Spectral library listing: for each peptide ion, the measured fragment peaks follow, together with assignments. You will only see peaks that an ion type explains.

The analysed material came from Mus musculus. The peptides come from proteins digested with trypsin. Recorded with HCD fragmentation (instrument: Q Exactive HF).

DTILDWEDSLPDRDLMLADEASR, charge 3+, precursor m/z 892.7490
159.091 13 immonium W
175.118 22 y1
189.086 28 a2
199.071 27 b2-H2O
199.179 11 internal IL-CO
217.081 47 b2
227.175 7 internal IL
302.171 7 a3
312.154 100 b3-H2O
330.165 44 b3
333.187 16 y3
342.201 12 internal ILD
443.249 9 b4
462.229 42 y4
558.276 7 b5
577.256 7 y5
638.816 23 y11++
648.291 19 y6
744.856 36 y13++
761.377 15 y7
801.396 8 y14++
844.915 46 y15++
902.428 36 y16++
966.946 32 y17++
1005.493 14 y9
1059.986 60 y18++
1117.505 76 y19++
1174.049 61 y20++
1471.672 10 y13-NH3
Confidence: high, 99%